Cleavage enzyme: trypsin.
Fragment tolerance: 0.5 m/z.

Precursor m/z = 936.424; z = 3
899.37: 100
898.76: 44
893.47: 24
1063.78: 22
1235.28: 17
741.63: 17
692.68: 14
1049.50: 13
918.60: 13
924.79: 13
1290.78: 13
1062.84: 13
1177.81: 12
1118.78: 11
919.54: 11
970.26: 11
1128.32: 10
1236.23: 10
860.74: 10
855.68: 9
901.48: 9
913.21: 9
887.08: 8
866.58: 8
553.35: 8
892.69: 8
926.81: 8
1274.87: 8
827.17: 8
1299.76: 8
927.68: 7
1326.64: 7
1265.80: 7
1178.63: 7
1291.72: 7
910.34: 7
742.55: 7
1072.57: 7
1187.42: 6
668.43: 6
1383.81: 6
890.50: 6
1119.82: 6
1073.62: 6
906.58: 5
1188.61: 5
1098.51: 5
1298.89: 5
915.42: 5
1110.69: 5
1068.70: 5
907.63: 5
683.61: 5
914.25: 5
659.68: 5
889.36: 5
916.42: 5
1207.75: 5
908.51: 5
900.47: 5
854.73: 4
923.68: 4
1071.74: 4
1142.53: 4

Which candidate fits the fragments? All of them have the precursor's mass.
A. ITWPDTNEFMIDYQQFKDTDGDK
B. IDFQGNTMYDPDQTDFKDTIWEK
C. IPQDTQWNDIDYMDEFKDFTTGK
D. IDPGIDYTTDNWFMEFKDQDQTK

C, namely IPQDTQWNDIDYMDEFKDFTTGK. Matching the b and y ions to the spectrum gives 2 for A, 2 for B, 17 for C and 2 for D.

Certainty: 0.99
Annotation:
| m/z | ion |
|---|---|
| 553.35 | y5 |
| 668.43 | y6 |
| 1072.57 | y9 |
| 1187.42 | y10 |
| 741.63 | y12(2+) |
| 855.68 | y14(2+) |
| 913.21 | y15(2+) |
| 970.26 | y16(2+) |
| 1062.84 | y17(2+) |
| 1177.81 | y19(2+) |
| 1235.28 | y20(2+) |
| 866.58 | y21(3+) |
| 898.76 | y22(3+) |
| 1098.51 | b9 |
| 1326.64 | b11 |
| 1128.32 | b18(2+) |
| 1073.62 | y9 iso1 |
| 1188.61 | y10 iso1 |